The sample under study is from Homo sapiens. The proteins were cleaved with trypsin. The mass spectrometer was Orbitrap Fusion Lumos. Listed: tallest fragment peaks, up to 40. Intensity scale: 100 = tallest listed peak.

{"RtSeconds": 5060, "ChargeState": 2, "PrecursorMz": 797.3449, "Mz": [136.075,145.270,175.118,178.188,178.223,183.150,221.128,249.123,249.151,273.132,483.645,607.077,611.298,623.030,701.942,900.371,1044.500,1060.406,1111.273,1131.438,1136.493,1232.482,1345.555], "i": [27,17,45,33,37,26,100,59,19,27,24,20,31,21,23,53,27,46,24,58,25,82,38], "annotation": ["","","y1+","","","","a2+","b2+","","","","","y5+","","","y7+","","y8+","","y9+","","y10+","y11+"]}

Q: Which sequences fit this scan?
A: TFLTAC(+57.02)C(+57.02)ETFGMR
Est. probability: 0.99
Next best: none found

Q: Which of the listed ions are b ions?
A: b2.

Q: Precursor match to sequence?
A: Computed m/z 797.3466, giving -2.1 ppm error.

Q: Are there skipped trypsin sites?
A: No missed sites.